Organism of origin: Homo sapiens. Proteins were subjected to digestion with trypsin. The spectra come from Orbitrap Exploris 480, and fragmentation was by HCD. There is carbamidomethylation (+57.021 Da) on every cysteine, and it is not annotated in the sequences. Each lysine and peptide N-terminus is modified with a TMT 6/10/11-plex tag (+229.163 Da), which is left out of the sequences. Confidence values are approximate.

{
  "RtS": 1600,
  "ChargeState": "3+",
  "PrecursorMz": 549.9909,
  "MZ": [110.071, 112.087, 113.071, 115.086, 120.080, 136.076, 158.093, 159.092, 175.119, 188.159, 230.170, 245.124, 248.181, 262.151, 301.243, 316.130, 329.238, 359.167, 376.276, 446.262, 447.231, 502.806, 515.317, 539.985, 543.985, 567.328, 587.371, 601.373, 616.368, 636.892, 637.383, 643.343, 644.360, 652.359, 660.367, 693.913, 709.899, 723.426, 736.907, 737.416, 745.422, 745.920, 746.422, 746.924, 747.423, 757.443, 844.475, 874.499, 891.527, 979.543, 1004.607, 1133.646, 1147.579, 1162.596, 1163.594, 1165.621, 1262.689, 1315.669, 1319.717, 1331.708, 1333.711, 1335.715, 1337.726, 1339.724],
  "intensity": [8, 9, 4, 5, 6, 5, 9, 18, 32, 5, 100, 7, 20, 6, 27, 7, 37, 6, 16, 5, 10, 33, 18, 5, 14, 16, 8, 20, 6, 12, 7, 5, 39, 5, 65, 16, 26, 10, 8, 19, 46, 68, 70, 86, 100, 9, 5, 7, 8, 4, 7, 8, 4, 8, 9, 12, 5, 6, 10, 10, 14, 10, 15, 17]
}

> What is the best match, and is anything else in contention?
VWELSKANSR
Conf.: 0.99

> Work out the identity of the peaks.
m/z 175.119: y1+
m/z 262.151: y2+
m/z 447.231: y4+
m/z 891.527: y6+
m/z 446.262: y6++
m/z 1004.607: y7+
m/z 502.806: y7++
m/z 1133.646: y8+
m/z 567.328: y8++
m/z 1319.717: y9+
m/z 660.367: y9++
m/z 329.238: b1+
m/z 515.317: b2+
m/z 644.360: b3+
m/z 757.443: b4+
m/z 844.475: b5+
m/z 601.373: b6++
m/z 636.892: b7++
m/z 693.913: b8++
m/z 158.093: y1-NH3+
m/z 245.124: y2-NH3+
m/z 359.167: y3-NH3+
m/z 874.499: y6-NH3+
m/z 301.243: a1+
m/z 616.368: a3+
m/z 543.985: precursor-H2O+++
m/z 112.087: imm(R-NH3)
m/z 159.092: imm(W)
m/z 230.170: intact tag

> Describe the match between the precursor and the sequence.
Using the theoretical m/z of 549.9909, one obtains an error of -0.1 ppm.